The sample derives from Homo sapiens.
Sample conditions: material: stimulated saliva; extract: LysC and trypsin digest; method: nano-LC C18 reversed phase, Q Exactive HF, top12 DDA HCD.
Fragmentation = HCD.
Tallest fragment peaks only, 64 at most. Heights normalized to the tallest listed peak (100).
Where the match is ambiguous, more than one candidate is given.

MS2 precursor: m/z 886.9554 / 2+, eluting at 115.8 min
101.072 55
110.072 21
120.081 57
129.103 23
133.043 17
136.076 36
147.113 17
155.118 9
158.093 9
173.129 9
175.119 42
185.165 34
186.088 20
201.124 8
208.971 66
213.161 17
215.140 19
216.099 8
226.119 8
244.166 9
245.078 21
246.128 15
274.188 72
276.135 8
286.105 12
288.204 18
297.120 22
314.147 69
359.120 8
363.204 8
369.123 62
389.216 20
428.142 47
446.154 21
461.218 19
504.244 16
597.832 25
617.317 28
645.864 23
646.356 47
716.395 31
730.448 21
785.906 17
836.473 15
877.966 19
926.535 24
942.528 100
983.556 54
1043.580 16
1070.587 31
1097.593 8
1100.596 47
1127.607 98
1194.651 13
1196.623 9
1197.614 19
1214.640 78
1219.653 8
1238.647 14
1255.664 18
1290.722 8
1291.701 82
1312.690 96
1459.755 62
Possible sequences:
1. NAQFGQGSGPIVLDDVR [0.99]
Theoretical neutral mass: 1771.8853 Da; Precursor mass error: +6.2 ppm; Intensity explained: 47%; Protein: Scavenger receptor cysteine-rich domain-containing protein DMBT1 (DMBT1, Q9UGM3); Species: Homo sapiens; Neutral mass: 1771.896 Da
Fragment annotation:
101.07 imm(Q)
120.08 imm(F)
158.09 a2
175.12 y1
185.17 internal IV-28
186.09 b2
213.16 internal IV
274.19 y2
276.14 internal QF
297.12 b3-17
314.15 b3
389.22 y3
461.22 b4
504.24 y4
716.40 y6
785.91 y15-17(2+)
926.54 y8
983.56 y9
1070.59 y10
1127.61 y11
1238.65 y12-17
1255.66 y12
1312.69 y13
1459.76 y14